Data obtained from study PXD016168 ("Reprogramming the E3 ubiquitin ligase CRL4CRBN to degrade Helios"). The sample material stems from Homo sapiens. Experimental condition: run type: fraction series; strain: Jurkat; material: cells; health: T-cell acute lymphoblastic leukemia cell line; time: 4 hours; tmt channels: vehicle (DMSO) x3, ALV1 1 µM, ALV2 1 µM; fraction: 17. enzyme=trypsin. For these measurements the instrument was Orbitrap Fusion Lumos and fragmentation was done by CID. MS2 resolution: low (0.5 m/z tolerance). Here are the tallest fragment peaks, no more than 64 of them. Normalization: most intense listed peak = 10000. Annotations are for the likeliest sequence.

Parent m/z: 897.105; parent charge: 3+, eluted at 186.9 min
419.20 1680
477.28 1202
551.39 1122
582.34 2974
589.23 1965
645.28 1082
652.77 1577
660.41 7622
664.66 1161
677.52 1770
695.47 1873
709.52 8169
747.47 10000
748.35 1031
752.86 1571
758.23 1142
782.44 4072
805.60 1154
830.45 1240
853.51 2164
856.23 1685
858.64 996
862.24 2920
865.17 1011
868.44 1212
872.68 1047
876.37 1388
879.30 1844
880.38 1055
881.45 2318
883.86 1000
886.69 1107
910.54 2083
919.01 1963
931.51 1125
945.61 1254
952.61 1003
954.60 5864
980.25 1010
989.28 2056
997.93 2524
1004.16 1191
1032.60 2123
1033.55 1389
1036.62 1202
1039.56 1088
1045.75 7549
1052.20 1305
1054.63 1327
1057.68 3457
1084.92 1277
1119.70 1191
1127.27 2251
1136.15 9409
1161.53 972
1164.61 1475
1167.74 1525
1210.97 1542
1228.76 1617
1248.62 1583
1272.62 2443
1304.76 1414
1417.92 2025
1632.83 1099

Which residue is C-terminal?
Serine (S)

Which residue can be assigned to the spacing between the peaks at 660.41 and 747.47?
The separation is 87.06, consistent with serine (S) at residue mass 87.03.

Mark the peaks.
419.20 -> y4 | 582.34 -> y5 | 660.41 -> b4 | 695.47 -> y6 | 709.52 -> b12++ | 747.47 -> b5 | 748.35 -> b5 M+1 | 782.44 -> y7 | 853.51 -> y8 | 910.54 -> y9 | 919.01 -> b16++ | 931.51 -> b7 | 945.61 -> b17-H2O++ | 954.60 -> b17++ | 989.28 -> b18-H2O++ | 997.93 -> b18++ | 1032.60 -> b8 | 1033.55 -> b8 M+1 | 1039.56 -> y10-H2O | 1045.75 -> b19-H2O++ | 1054.63 -> b19++ | 1057.68 -> y10 | 1119.70 -> b9 | 1127.27 -> b20-H2O++ | 1136.15 -> b20++ | 1164.61 -> b21++ | 1228.76 -> b22++ | 1272.62 -> y12 | 1304.76 -> b11 | 1417.92 -> b12 | 1632.83 -> b14

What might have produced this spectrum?
(tmt)-DMLASPSTSGQLSQFGASLYGQQS [99%]

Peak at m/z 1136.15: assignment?
Ion: b20++. m/z: 1136.15. Corresponds to the first 20 residues (DMLASPSTSGQLSQFGASLY), charge 2+.

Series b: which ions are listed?
b4, b5, b7, b8, b9, b11, b12, b14, b16, b17, b18, b19, b20, b21 and b22.

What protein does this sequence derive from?
CCR4-NOT transcription complex subunit 2 (CNOT2, Q9NZN8), residues 57 to 80.